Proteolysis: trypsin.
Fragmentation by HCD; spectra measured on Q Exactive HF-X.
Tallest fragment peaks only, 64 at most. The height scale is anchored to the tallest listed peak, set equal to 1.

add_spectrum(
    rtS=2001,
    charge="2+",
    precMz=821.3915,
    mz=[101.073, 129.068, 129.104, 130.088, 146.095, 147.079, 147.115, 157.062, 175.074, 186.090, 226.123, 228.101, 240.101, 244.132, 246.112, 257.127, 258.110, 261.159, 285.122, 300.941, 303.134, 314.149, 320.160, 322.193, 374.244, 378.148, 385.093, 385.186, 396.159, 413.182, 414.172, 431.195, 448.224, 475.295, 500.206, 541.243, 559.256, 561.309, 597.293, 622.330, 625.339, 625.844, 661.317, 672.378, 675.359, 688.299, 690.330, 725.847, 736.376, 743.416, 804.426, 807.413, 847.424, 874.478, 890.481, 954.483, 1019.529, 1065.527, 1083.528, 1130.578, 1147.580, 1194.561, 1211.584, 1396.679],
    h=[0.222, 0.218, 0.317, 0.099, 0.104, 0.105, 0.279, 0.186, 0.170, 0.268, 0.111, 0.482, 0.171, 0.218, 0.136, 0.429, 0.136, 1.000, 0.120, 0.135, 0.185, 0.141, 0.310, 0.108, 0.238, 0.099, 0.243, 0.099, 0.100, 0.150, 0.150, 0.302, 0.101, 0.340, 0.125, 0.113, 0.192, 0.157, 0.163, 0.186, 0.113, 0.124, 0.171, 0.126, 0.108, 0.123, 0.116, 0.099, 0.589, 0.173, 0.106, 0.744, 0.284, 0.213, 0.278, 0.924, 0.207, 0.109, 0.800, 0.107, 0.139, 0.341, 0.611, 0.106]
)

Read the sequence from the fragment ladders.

Neutral mass 1640.768 Da (precursor m/z 821.3915, 2+).

y series, read from the C-terminus, starting from water plus a proton (19.018):
y1 147.115: +128.097 = K
y2 261.159: +114.044 = N
y3 374.244: +113.085 = L/I
y4 475.295: +101.051 = T
y5 622.330: +147.035 = M(+15.99)
y6 736.376: +114.046 = N
y7 807.413: +71.037 = A
y8 954.483: +147.070 = F
y9 1083.528: +129.045 = E
y10 1211.584: +128.056 = Q
y12 1396.679: +185.095 = a gap (could be A + N, or G + Q, in either order)
Subtract the last y ion from the whole peptide (MH+): 245.10 = a gap (could be M + N, in either order)

Starting from a proton (1.007), the b series reads from the N-terminus:
b2 175.074: +174.067 = a gap consistent with S + S
b3 246.112: +71.038 = A
b4 303.134: +57.022 = G
b5 431.195: +128.061 = Q
b6 559.256: +128.061 = Q
b7 688.299: +129.043 = E

These singly charged ions give only part of the sequence: (174.067 Da)AGQQEFANM[+15.9949]TLNK. Read L as L or I.

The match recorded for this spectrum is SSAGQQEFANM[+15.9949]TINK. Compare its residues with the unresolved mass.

174.067 = SS (calculated 174.064)
Whole peptide: calculated 1640.746 Da, measured 1640.768.

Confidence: 0.99
Ion assignments: immonium Q 101.073; int. AG 129.068; y1-H2O 129.104; y1-NH3 130.088; a2 147.079; y1 147.115; b2-H2O 157.062; b2 175.074; int. GQ 186.090; b3-H2O 228.101; int. QE-H2O 240.101; y2-NH3 244.132; b3 246.112; int. QQ 257.127; int. QE 258.110; y2 261.159; b4-H2O 285.122; b4 303.134; int. GQQ 314.149; y3 374.244; int. AGQQ 385.186; b5-H2O 413.182; b5-NH3 414.172; b5 431.195; y4 475.295; b6-H2O 541.243; b6 559.256; y10-H2O++ 597.293; y5 622.330; y11-H2O++ 661.317; y6-CH4SO 672.378; b7 688.299; y12-NH3++ 690.330; y13-NH3++ 725.847; y6 736.376; y7-CH4SO 743.416; y7 807.413; y8-CH4SO 890.481; y8 954.483; y9-CH4SO 1019.529; y9-H2O 1065.527; y9 1083.528; y10-NH3 1194.561; y10 1211.584; y12 1396.679